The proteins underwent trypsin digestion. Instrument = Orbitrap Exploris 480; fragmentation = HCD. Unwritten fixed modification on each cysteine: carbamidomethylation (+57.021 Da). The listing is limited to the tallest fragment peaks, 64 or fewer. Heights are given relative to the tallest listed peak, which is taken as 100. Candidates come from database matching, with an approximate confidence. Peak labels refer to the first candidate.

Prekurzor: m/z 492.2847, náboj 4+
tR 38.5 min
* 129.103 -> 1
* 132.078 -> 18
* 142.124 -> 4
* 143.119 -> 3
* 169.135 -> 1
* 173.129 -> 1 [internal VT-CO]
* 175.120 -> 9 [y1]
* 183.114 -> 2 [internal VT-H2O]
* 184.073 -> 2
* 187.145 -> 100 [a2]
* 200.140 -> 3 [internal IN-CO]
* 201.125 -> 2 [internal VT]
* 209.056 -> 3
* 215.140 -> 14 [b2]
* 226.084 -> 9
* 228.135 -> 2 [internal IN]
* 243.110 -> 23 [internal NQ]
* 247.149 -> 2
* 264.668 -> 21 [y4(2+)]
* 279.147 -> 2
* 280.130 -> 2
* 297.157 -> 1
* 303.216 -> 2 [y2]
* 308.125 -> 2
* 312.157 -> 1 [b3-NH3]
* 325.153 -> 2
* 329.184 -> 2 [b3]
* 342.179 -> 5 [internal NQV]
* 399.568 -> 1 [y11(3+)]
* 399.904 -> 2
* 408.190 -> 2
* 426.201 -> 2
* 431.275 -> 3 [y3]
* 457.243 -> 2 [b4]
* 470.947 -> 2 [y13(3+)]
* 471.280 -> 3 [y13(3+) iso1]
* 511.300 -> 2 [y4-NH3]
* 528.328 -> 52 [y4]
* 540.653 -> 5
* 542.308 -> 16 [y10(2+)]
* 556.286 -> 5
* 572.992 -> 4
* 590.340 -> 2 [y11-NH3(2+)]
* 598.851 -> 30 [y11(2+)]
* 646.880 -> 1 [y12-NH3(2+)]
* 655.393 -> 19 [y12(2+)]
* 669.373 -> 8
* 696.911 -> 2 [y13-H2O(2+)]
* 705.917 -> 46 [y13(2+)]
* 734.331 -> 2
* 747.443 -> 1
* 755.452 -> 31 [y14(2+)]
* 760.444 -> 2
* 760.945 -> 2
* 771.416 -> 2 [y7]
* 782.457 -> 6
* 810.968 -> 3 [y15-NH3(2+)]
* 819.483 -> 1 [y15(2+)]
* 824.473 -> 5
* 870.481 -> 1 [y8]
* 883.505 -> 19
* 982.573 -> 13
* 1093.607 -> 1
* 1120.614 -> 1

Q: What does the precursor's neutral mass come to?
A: 1965.110 Da; that is (m/z − 1.00728) times 4.

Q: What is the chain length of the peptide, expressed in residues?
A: It has 18 residues.

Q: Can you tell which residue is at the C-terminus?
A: Arginine [R].

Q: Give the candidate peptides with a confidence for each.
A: TINQVTLLGRVGADPQKR
Confidence: near certain, 99%

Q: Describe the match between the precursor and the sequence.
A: The calculated value is m/z 492.2853, and the resulting error is -1.1 ppm.

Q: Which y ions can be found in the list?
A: y1, y2, y3, y4, y7, y8, y10, y11, y12, y13, y14 and y15.

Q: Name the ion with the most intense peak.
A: m/z: 187.145 | Ion: a2 | Description: the first 2 residues (TI), charge 1+, minus CO

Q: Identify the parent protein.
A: Single-stranded DNA-binding protein, mitochondrial (LOC113508427, A0A7E5X262), residues 35 to 52.